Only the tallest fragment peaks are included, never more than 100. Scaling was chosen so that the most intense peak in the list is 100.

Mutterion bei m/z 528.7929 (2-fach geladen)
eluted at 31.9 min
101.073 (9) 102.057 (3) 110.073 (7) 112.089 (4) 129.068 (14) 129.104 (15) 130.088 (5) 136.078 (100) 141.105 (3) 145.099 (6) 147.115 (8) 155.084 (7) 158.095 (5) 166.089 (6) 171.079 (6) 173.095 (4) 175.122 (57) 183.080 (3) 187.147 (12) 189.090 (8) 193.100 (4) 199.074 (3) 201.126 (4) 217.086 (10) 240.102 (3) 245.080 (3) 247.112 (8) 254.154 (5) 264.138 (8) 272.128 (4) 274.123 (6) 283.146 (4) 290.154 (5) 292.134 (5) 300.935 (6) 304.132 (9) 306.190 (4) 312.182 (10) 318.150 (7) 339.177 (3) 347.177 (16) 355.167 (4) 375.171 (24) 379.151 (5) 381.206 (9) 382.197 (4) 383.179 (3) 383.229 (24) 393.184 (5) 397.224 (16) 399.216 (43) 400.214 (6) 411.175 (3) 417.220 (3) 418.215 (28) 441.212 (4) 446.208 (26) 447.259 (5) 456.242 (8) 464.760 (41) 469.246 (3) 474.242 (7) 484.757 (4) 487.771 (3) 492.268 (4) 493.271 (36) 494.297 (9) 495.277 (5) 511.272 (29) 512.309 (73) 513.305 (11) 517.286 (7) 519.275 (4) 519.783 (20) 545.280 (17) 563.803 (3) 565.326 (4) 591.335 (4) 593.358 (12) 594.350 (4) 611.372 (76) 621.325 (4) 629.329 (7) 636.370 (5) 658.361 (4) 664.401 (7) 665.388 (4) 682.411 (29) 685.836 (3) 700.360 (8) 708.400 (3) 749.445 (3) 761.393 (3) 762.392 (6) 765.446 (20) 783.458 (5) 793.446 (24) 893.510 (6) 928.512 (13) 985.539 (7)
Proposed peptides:
1. AGYT(-h2o)AVISHR - good
Elemental formula: C47H73N15O13
Precursor mass error: +18.9 ppm
Explained intensity: 65%
Bonds covered: 9 of 9
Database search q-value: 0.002
Protein's organism: Brochothrix thermosphacta
Ions assigned: y1 = 175.12; y2 = 312.18; y3 = 399.22; y5 = 611.37; y5 2+ = 306.19; y6 = 682.41; y7 = 765.45; y7 2+ = 383.23; y8 = 928.51; y8 2+ = 464.76; y9 = 985.54; y9 2+ = 493.27; b2 = 129.07; b3 = 292.13; b4 = 375.17; b5 = 446.21; b6 = 545.28; b7 = 658.36; y1-NH3 = 158.10; y3-H2O = 381.21; y4-H2O = 494.30; y4-NH3 = 495.28; y5-H2O = 593.36; y5-NH3 = 594.35; y6-H2O = 664.40; y6-NH3 = 665.39; y8-NH3 2+ = 456.24; y9-NH3 2+ = 484.76; b3-H2O = 274.12; a2 = 101.07; a3 = 264.14; a4 = 347.18; a5 = 418.22; a6 = 517.29; precursor-H2O 2+ = 519.78; internal-T(-h2o)A = 155.08; internal-IS = 201.13; internal-YT(-h2o) = 247.11; internal-T(-h2o)AV = 254.15; internal-GYT(-h2o) = 304.13; internal-YT(-h2o)A = 318.15; internal-YT(-h2o)AV = 417.22; imm(H) = 110.07; imm(R-NH3) = 112.09; imm(Y) = 136.08

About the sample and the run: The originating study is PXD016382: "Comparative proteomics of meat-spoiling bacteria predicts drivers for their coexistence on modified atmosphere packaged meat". The digest was prepared with trypsin. Instrument used: Q Exactive HF-X. Fragmentation used: HCD.